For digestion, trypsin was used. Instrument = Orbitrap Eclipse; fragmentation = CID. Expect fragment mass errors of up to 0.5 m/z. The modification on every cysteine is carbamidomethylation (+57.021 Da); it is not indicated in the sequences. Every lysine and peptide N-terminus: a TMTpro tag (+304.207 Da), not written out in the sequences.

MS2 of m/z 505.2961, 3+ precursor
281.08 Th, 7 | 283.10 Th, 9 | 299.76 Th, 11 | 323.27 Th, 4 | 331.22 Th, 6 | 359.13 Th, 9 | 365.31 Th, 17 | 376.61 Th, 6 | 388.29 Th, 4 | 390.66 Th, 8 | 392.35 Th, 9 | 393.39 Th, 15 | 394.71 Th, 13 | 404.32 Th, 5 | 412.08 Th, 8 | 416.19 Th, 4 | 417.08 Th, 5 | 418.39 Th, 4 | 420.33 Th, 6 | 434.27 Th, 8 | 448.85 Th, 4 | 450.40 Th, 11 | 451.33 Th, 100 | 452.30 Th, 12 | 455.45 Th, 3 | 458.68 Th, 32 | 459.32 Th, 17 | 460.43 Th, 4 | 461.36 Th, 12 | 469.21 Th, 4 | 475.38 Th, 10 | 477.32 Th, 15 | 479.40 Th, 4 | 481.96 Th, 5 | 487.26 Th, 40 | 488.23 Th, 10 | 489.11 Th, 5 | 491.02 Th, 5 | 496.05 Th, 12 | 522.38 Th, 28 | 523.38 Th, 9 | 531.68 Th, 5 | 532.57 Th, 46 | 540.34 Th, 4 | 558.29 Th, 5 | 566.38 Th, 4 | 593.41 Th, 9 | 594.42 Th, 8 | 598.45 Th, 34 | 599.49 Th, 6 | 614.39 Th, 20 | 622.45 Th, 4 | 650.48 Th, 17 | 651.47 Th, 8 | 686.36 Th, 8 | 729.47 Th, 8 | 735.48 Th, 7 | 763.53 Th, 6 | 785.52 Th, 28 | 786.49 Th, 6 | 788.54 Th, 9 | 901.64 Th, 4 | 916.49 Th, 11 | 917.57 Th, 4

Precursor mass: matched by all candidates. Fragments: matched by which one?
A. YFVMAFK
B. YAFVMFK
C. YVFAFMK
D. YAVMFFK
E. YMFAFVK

B: YAFVMFK.

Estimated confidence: almost certain
Peak labels:
- 451.33: y1
- 598.45: y2
- 299.76: y2++
- 729.47: y3
- 365.31: y3++
- 686.36: b3
- 785.52: b4
- 393.39: b4++
- 916.49: b5
- 458.68: b5++
- 532.57: b6++
- 434.27: y1-NH3
- 452.30: y1 isotope
- 599.49: y2 isotope
- 786.49: b4 isotope
- 917.57: b5 isotope